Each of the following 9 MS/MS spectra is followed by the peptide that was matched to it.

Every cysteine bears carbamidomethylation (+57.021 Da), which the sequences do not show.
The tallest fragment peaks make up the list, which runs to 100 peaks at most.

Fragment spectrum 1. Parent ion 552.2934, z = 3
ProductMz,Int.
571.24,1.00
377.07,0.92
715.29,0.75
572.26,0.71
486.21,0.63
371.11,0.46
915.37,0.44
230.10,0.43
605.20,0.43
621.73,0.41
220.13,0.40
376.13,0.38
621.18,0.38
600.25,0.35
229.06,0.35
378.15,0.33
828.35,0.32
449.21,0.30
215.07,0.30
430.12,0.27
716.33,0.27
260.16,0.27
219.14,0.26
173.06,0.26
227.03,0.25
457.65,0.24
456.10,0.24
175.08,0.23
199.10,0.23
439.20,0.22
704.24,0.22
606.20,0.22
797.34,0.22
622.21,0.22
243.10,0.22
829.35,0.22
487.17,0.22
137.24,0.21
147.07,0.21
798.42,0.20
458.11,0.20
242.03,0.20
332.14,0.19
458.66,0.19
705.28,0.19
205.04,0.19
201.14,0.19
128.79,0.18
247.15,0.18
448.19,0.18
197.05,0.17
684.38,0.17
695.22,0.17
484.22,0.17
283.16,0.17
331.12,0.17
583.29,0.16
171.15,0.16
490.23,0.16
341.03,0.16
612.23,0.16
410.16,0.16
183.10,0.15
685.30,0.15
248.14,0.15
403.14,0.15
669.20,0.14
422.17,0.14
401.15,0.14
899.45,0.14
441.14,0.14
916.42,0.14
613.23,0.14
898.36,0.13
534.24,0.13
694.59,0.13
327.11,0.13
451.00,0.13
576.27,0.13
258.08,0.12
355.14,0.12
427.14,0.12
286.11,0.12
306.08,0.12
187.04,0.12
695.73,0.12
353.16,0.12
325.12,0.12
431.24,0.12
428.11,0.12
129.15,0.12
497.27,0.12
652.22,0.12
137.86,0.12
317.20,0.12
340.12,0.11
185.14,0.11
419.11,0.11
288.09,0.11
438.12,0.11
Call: LEQLQGASLDNPEIK
Assignment confidence: 99%
Matched intensity: 23% | Protein: peptidylprolyl isomerase (Tery_3559, Q10YN0)
What each peak is: y1 147.07; a2 215.07; b2 243.10; y2 260.16; b3 371.11; b4 484.22; y4 486.21; y4+i 487.17; y5 600.25; b5 612.23; b6-17 652.22; b6 669.20; y6 715.29; y6+i 716.33; y7 828.35; y7+i 829.35; y8 915.37; y8+i 916.42

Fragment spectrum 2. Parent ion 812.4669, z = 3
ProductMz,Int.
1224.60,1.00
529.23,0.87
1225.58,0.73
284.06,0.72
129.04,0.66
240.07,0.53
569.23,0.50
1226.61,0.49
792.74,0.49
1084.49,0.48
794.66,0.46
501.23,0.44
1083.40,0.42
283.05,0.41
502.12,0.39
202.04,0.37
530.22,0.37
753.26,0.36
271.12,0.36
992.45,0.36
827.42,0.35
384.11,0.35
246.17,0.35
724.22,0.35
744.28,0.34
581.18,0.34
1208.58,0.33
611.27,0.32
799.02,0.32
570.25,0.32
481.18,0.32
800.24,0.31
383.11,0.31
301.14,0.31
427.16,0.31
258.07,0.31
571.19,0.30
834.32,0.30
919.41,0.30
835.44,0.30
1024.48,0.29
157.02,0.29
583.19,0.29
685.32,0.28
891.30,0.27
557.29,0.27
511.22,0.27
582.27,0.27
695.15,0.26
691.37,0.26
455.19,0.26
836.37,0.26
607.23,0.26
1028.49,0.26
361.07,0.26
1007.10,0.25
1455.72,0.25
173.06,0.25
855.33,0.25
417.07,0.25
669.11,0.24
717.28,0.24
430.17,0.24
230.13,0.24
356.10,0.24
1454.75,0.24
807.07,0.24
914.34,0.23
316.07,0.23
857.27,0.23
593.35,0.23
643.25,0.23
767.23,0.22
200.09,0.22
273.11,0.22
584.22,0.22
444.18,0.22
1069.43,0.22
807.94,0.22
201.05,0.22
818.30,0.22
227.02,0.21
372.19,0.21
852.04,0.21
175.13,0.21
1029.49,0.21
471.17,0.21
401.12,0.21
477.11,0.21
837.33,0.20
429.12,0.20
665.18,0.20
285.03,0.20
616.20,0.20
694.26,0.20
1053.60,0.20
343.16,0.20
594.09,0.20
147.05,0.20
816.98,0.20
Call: NSVAQVGNVITKPVEVDAIALGLK
Assignment confidence: 99%
Matched intensity: 23% | Protein: Pyruvate/2-oxoglutarate dehydrogenase complex,dihydrolipoamide dehydrogenase (E3) component (Tery_2251, Q112U4)
What each peak is: y1-18 129.04; y1 147.05; b2 202.04; a3 273.11; b3-18 283.05; b3 301.14; y7^2 343.16; b4 372.19; y4 430.17; y5 501.23; b6-18 581.18; y17^3 594.09; y7 685.32; b16^2 818.30; y18^2 919.41; y10 1028.49; y10+i 1029.49; b11 1083.40; y12 1224.60; y12+i 1225.58

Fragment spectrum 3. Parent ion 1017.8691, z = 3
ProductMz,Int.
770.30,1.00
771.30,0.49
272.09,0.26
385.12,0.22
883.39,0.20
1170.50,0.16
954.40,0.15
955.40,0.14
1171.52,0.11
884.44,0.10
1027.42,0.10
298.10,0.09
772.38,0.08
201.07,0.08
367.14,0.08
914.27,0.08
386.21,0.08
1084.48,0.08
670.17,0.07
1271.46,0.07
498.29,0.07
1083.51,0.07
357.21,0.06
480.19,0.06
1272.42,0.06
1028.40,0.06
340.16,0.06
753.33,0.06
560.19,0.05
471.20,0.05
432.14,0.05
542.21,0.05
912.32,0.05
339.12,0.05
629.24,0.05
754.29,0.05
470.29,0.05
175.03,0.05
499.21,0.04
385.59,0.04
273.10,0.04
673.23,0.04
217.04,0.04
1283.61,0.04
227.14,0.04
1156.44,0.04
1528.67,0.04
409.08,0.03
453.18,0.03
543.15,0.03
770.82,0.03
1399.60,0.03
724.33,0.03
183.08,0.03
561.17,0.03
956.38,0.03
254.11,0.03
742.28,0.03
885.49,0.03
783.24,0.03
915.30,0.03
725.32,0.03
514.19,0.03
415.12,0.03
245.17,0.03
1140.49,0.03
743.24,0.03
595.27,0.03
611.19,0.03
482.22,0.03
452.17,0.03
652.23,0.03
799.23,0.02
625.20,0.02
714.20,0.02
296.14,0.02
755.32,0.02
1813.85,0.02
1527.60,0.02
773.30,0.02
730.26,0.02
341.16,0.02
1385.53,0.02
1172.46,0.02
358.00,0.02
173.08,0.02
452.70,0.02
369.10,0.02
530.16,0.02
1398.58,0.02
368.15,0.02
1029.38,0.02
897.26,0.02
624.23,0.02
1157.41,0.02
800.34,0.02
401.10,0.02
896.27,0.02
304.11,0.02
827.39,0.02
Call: SLALLPFPEASLGDIEDLSEALPLQQER
Assignment confidence: 99%
Matched intensity: 53% | Protein: SSU ribosomal protein S1P (Tery_2502, Q111W5)
What each peak is: a2 173.08; y1 175.03; b2-18 183.08; b2 201.07; b3-18 254.11; b3 272.09; b6^2 298.10; y2 304.11; b4-18 367.14; b4-18+i 368.15; b4 385.12; y6^2 385.59; y3-17 415.12; y3 432.14; a5 470.29; b5-18 480.19; b5 498.29; y4 560.19; b6 595.27; y5 673.23; b7-18 724.33; b7 742.28; y6-17 753.33; y6 770.30; y7 883.39; y7+i 884.44; y8 954.40; y9 1083.51; y10 1170.50; y10+i 1171.52; y11 1283.61; y12 1398.58; y13 1527.60

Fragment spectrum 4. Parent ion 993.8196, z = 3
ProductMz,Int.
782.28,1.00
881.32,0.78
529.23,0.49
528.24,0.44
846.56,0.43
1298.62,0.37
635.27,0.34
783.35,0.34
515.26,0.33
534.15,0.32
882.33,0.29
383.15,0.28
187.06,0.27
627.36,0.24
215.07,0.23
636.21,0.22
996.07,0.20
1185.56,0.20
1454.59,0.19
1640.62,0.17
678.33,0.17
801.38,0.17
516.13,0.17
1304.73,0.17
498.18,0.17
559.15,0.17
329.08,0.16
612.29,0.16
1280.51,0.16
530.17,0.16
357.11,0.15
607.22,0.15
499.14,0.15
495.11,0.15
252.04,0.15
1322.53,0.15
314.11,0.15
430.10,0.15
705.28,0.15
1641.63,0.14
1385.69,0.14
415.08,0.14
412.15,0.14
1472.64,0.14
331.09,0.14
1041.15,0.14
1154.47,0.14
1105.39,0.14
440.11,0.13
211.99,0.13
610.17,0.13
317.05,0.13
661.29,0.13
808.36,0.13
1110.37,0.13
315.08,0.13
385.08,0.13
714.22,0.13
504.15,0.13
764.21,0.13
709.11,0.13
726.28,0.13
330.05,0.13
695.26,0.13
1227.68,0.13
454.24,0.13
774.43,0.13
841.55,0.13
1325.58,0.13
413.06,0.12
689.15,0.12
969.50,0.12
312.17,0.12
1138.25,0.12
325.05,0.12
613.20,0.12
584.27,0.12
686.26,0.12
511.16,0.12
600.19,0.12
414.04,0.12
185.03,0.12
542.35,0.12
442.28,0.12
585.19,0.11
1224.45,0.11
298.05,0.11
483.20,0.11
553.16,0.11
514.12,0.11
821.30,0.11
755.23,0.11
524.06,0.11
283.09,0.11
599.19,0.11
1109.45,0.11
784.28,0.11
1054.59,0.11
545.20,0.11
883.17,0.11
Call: VDVSQIGINNWIDTGSGNDIVFTGTSNR
Assignment confidence: 90%
Matched intensity: 32% | Protein: Hemolysin-type calcium-binding region (Tery_3307, Q10ZB1)
What each peak is: a2 187.06; b2 215.07; b3 314.11; b5-18 511.16; b5 529.23; b5+i 530.17; y5 534.15; y11^2 612.29; y6 635.27; y7 782.28; y7+i 783.35; y16^2 821.30; y8 881.32; y8+i 882.33; y10 1109.45; y12 1280.51; b12-17 1322.53; b13 1454.59; y16 1640.62; y16+i 1641.63

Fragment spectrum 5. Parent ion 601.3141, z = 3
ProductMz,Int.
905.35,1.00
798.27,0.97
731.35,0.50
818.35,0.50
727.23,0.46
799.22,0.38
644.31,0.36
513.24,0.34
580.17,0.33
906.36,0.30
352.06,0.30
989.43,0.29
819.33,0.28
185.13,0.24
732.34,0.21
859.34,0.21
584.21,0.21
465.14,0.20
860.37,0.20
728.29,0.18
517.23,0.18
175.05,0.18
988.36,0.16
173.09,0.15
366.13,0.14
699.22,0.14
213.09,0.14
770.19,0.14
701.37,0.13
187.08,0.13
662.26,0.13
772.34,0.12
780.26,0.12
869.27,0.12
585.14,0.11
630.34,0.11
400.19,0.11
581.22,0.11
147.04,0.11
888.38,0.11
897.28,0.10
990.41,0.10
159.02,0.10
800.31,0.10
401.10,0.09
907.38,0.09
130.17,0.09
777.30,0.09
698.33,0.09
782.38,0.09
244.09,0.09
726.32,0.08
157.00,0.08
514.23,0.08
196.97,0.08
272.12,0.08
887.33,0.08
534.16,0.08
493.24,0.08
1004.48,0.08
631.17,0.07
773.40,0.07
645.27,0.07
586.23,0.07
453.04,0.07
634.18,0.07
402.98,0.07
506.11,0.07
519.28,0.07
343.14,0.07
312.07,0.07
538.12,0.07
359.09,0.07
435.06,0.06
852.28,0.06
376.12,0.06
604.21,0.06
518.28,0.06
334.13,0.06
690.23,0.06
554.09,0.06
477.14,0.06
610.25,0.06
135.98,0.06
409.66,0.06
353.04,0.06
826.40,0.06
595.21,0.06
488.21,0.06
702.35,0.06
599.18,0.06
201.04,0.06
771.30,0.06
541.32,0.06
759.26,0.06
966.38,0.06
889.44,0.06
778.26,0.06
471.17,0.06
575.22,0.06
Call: DVHLDFAVSSSMLRPK
Assignment confidence: 99%
Matched intensity: 57% | Protein: Phosphoglycerate mutase (Tery_2181, Q113B2)
What each peak is: y1 147.04; a2 187.08; b2-18 196.97; y2 244.09; b3-18 334.13; b3 352.06; b3+i 353.04; y6^2 366.13; y3 400.19; y7^2 409.66; b4 465.14; y4 513.24; y4+i 514.23; y10^2 538.12; b5 580.17; b5+i 581.22; y5 644.31; a6 699.22; y13^2 726.32; b6 727.23; b6+i 728.29; y6 731.35; y6+i 732.34; b7-18 or b14^2 780.26; b7 798.27; b7+i 799.22; y7 818.35; y7+i 819.33; y8-18 887.33; y8-17 888.38; y8-17+i 889.44; b8 897.28; y8 905.35; y8+i 906.36; b9-18 966.38; y9 1004.48

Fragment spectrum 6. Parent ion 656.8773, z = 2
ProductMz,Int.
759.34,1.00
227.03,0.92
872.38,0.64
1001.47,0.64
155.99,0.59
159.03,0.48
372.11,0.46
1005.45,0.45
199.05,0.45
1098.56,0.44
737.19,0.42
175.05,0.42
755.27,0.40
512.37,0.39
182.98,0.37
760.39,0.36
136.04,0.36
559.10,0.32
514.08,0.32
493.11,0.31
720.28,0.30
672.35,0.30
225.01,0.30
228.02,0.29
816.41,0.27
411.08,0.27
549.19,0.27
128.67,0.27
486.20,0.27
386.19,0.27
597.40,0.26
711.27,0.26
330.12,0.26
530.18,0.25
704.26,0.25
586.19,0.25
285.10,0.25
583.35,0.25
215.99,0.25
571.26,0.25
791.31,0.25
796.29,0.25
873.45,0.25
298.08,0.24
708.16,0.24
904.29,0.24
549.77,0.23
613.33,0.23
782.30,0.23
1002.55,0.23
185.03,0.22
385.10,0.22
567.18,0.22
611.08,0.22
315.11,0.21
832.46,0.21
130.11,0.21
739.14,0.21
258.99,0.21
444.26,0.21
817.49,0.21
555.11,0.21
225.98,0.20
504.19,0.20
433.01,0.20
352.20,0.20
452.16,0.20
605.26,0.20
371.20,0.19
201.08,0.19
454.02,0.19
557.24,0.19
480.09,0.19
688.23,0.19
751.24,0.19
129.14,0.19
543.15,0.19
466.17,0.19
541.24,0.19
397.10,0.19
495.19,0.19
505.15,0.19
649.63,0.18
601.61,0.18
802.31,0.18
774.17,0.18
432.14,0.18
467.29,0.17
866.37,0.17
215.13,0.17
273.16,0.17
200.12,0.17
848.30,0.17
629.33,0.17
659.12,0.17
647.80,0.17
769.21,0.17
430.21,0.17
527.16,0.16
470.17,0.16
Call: LTPEISLEAIAR
Assignment confidence: 99%
Matched intensity: 20% | Protein: ATP-dependent zinc metalloprotease FtsH (ftsH, Q10ZF7)
What each peak is: y1 175.05; b2 215.13; y4 430.21; y10^2 549.77; y5 559.10; precursor-18^2 647.80; y6 672.35; y7 759.34; y7+i 760.39; y8 872.38; y8+i 873.45; y9 1001.47; y9+i 1002.55; y10 1098.56

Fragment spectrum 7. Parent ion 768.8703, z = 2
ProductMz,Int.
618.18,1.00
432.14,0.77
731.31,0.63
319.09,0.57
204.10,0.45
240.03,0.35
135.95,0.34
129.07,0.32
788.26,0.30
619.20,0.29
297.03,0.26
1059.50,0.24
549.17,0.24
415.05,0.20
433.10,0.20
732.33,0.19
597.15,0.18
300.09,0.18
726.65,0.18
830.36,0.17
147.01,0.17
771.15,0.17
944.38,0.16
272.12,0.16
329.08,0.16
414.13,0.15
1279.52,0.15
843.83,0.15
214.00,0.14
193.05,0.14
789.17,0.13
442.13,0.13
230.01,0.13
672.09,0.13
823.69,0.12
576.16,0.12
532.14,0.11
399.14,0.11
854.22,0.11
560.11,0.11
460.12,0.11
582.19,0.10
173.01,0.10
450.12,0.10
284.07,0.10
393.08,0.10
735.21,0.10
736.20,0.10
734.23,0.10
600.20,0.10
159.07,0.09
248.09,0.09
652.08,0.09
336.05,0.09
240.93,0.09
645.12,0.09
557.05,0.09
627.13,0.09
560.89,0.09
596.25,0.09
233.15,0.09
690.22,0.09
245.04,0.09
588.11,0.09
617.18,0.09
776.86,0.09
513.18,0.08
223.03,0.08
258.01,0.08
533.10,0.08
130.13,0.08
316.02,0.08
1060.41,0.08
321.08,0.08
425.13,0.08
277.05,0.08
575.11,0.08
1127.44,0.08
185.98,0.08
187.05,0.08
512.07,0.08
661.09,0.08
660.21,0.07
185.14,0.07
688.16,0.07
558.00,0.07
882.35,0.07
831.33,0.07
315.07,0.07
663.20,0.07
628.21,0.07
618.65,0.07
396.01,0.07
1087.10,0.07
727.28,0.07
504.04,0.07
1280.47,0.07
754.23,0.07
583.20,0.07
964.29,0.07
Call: EQGYDNVLWLDGK
Assignment confidence: 98%
Matched intensity: 52% | Protein: branched-chain-amino-acid transaminase (Tery_0889, Q117N4)
What each peak is: y1-18 129.07; imm. Y 135.95; y1 147.01; imm. W 159.07; y2-18 185.98; y2-17 187.05; y2 204.10; a2 230.01; b2-18 240.03; b2 258.01; b3-18 297.03; b3 315.07; y3 319.09; y4-18 414.13; y4 432.14; y4+i 433.10; a4 450.12; b4-18 460.12; b5-18 575.11; b5-17 576.16; y5-18 600.20; y5 618.18; b6-17 690.22; y6 731.31; y6+i 732.33; b7-18 788.26; y7 830.36; y7+i 831.33; y8 944.38; y9 1059.50; y9+i 1060.41; y11 1279.52; y11+i 1280.47

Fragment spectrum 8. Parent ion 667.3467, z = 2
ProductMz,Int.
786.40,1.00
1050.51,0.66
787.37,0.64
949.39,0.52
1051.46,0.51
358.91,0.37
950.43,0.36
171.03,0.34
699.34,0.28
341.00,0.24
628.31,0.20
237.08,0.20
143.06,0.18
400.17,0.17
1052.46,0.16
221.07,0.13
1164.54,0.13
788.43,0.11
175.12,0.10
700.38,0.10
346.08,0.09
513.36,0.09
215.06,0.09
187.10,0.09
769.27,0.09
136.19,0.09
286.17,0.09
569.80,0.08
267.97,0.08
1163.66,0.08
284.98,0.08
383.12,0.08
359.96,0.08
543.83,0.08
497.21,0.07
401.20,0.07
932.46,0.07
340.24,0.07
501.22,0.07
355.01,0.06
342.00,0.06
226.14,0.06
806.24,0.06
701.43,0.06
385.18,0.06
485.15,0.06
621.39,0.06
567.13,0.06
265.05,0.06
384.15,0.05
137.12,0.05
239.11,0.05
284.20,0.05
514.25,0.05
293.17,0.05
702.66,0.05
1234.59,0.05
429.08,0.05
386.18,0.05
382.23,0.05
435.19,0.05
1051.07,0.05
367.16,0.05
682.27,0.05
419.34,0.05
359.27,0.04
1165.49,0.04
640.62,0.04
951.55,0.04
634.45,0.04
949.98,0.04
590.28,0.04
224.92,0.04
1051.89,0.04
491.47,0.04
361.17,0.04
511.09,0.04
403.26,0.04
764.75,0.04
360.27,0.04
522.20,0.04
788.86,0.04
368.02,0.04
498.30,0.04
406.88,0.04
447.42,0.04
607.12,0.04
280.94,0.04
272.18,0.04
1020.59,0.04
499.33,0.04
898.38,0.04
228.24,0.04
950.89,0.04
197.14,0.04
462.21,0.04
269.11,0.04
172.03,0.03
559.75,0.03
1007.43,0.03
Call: VAITYSANNPQR
Assignment confidence: 99%
Matched intensity: 46% | Protein: Aminopeptidase N (Tery_0295, Q119P9)
What each peak is: imm. Y 136.19; a2 143.06; b2 171.03; y1 175.12; b3 284.20; y2-17 286.17; b4-18 367.16; y3-18 382.23; y3 400.17; y4-17 497.21; y4 514.25; y5 628.31; y6 699.34; y6+i 700.38; y7-17 769.27; y7 786.40; y7+i 787.37; y8-17 932.46; y8 949.39; y9 1050.51; y10 1163.66; y11 1234.59

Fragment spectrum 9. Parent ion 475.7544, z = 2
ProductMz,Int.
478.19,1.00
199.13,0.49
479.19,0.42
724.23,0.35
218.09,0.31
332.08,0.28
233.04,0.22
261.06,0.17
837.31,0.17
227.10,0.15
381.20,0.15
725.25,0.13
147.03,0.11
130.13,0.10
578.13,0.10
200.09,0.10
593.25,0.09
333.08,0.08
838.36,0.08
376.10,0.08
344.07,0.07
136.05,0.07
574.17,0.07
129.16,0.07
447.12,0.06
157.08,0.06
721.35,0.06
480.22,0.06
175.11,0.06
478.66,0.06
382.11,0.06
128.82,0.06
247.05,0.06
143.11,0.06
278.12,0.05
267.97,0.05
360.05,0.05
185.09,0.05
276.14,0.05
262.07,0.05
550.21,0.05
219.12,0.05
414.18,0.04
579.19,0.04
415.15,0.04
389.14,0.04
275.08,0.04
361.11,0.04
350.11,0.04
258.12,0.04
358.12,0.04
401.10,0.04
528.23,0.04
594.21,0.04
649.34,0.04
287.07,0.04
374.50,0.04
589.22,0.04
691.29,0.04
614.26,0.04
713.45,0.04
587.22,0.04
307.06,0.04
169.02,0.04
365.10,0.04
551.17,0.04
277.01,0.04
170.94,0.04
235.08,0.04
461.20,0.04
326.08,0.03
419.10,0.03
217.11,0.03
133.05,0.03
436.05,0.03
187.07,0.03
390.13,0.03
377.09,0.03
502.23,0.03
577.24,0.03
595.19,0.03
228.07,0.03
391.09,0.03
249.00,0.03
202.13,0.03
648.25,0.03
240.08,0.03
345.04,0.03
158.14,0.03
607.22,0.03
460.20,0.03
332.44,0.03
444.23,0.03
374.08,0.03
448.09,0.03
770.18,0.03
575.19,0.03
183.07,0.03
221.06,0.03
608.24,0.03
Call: ILMDPYAK
Assignment confidence: 99%
Matched intensity: 41% | Protein: Glycogen debranching enzyme GlgX (Tery_5016, Q10UZ6)
What each peak is: imm. Y 136.05; y1 147.03; a2 199.13; y2 218.09; b2 227.10; b3 358.12; y3 381.20; y4-17 461.20; y4 478.19; y5 593.25; y5+i 594.21; y6 724.23; y6+i 725.25; y7 837.31; y7+i 838.36

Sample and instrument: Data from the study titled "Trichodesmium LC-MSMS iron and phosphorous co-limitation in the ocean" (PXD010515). Sample origin: Trichodesmium erythraeum IMS101. Trichodesmium erythraeum IMS101 was grown under replete, iron-limited, phosphorus-limited and Fe/P co-limited conditions. Cell lines had been selected under 380 or 750 ppm CO2 for about 7 years. The study compares label-free proteomes across nutrient and CO2 treatments with three biological replicates each. Conditions of this sample: strain: IMS101. Enzyme used for proteolysis: trypsin. The data come from Orbitrap Fusion. Expect fragment mass errors of up to 0.5 m/z.